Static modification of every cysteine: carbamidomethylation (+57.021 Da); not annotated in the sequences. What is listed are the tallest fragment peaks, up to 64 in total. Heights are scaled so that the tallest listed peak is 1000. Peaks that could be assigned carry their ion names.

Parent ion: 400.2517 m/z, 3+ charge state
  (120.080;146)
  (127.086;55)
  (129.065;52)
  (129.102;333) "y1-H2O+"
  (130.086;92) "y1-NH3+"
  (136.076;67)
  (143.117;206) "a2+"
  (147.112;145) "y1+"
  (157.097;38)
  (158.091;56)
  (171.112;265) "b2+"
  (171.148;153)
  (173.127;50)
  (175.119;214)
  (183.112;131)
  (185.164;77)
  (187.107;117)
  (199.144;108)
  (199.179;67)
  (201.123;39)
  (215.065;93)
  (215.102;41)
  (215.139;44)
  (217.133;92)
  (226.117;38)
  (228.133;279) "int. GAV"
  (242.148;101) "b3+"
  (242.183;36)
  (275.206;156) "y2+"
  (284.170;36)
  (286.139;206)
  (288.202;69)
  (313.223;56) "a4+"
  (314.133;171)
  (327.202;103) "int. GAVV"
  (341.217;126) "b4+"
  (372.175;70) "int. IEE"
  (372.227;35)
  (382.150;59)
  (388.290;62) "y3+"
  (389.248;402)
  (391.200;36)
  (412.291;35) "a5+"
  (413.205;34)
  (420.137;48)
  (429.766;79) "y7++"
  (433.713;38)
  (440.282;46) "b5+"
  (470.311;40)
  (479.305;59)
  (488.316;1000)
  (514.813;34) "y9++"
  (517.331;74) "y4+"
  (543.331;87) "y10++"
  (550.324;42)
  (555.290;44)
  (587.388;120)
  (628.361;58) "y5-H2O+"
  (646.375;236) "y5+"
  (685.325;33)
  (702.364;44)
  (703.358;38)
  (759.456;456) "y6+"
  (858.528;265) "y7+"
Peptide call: LGAVVIEEIKK
Match confidence: confident
Other possibilities: none in contention
Formula: C55H99N13O16
Precursor error: -0.0 ppm
Intensity explained: 44%
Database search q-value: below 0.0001
Order not fixed by the main ion series: none

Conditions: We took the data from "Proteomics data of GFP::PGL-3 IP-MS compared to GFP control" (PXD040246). In terms of species, the sample is from Caenorhabditis elegans. Sample details: material: embryos; treatment: heat stress (26 °C); extract: GFP-Trap immunoprecipitation. Proteins were digested with trypsin. Instrument: Orbitrap Exploris 480, HCD.